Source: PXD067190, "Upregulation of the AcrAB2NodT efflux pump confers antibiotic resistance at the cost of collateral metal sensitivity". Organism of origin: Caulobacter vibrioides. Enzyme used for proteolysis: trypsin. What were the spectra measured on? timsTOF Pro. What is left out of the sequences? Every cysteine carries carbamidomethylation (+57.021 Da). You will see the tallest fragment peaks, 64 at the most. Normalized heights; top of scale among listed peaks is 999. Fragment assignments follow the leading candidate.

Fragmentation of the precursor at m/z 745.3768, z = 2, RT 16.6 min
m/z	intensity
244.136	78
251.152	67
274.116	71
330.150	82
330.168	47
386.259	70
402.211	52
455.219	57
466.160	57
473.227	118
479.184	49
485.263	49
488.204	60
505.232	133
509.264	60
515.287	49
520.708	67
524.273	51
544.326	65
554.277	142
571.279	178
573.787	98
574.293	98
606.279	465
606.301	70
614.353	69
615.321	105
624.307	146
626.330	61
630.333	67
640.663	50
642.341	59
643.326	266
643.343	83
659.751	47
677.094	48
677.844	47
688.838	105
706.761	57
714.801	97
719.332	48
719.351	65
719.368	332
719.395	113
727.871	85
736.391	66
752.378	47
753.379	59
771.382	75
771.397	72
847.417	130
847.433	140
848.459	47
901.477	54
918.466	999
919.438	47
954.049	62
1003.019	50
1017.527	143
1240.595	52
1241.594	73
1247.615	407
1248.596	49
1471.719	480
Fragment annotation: 505.232 y4, 606.279 y5 +T, 719.368 y6 +L, 847.433 y7 +Q, 918.466 y8 +A, 1017.527 y9 +V, 509.264 y9 2+, 573.787 y10 2+ +E, 1247.615 y11 +T, 624.307 y11 2+, 688.838 y12 2+ +E, 473.227 b4, 643.326 b6 +VA, 771.382 b7 +Q, 244.136 y2-H2O, 488.204 y4-NH3, 615.321 y11-H2O 2+, 455.219 b4-H2O, 554.277 b5-H2O, 753.379 b7-H2O, 574.293 y10 2+ 13C
Candidates, best first:
1) LETEVAQLTDQSR (almost certain, 99%)
Modified residues: none
Backbone bonds with an ion: 9 of 12
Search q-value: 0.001
Termini: one end was not made by the enzyme
Order not fixed by the main ion series: D10-R13